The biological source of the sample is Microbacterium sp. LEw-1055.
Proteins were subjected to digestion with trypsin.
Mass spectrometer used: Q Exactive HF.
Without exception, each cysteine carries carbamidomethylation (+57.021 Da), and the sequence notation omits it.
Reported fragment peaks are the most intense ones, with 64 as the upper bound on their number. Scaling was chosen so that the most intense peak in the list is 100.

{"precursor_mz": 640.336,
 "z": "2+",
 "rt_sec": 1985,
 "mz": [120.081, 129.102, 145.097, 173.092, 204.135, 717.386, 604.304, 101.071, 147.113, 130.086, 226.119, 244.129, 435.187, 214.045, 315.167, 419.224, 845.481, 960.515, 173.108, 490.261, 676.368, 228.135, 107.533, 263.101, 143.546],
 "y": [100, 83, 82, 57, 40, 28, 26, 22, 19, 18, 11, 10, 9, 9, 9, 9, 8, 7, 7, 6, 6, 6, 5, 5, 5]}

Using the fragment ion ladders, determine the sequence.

The precursor, m/z 640.336 with charge state 2+, has neutral mass 1278.657 Da.

The y-ion series, read from the C-terminus, with a start of 19.018 (water plus a proton):
y1 147.113: +128.095 = K
y2 204.135: +57.022 = G
y4 419.224: +215.089 = maybe N + T, or Q + S; order not shown
y5 490.261: +71.037 = A
y6 604.304: +114.043 = N
y7 717.386: +113.082 = L/I
y8 845.481: +128.095 = K
y9 960.515: +115.034 = D
The last y ion falls 319.15 short of MH+, which corresponds to maybe R + Y; order not shown

b-ion ladder, read starting at the N-terminus, from a single proton (1.007):
b2 173.092: +172.085 = maybe A + T; order not shown
b4 435.187: +262.095 = maybe D + F, or M + M; order not shown
b6 676.368: +241.181 = maybe K + L/I; order not shown

Given the precursor mass, the b ion at 173.092 and the y ion at 960.515 break bonds that are 147.06 apart: F

So far the sequence reads <gap 172.085>FDKLNA<gap 215.089>GK, with masses in place of the unread parts. Leu and Ile weigh the same, so both are written L.

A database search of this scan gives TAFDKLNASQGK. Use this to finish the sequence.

- TA: calculated 172.085, observed 172.085
- SQ: calculated 215.091, observed 215.089
Whole peptide: calculated 1278.657 Da, measured 1278.657.

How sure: confident
Marked peaks:
147.113	y1 +K
204.135	y2 +G
419.224	y4 +SQ
490.261	y5 +A
604.304	y6 +N
717.386	y7 +L
845.481	y8 +K
960.515	y9 +D
173.092	b2 +TA
435.187	b4 +FD
676.368	b6 +KL
129.102	y1-H2O
130.086	y1-NH3
315.167	y3-NH3
145.097	a2
228.135	int LN
244.129	int DK
263.101	int FD
101.071	Q immonium
120.081	F immonium